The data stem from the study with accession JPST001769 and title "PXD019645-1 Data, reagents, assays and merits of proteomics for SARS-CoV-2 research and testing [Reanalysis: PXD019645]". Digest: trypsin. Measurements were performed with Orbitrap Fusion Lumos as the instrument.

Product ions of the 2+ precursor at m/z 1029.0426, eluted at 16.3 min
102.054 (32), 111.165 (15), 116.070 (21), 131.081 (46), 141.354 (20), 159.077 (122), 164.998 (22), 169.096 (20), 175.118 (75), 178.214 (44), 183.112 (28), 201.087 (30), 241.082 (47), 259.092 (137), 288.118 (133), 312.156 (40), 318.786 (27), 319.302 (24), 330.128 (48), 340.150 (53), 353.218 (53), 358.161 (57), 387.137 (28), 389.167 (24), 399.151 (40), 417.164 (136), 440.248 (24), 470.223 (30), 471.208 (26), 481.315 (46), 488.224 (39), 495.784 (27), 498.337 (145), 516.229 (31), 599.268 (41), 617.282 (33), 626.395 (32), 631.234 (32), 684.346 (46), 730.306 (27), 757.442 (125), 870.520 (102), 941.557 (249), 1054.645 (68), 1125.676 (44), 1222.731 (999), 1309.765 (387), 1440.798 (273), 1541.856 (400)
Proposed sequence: SAEEVTMSPAIAIMQPILR
Probability: 99%
Modified residues: none
Formula: C89H153N23O28S2
Mass error: +0.5 ppm
Cleavages seen: 15 of 18
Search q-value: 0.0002
Observed mass: 2056.071 Da
Order taken from the database: S1-A2, P16-L18
Fragment annotation: {"y1": 175.118, "y4": 498.337, "y5": 626.395, "y6": 757.442, "y7": 870.520, "y8": 941.557, "y9": 1054.645, "y10": 1125.676, "y11": 1222.731, "y12": 1309.765, "y13": 1440.798, "y14": 1541.856, "b2": 159.077, "b3": 288.118, "b4": 417.164, "b5": 516.229, "b6": 617.282, "y4-NH3": 481.315, "b4-H2O": 399.151, "b6-H2O": 599.268, "b7-H2O": 730.306, "a2": 131.081, "a4": 389.167, "int. PA": 169.096, "int. AE": 201.087, "int. EE-H2O": 241.082, "int. EE": 259.092, "int. AEE": 330.128, "int. EEV-H2O": 340.150, "int. PAIA": 353.218, "int. EEV": 358.161, "imm(E)": 102.054}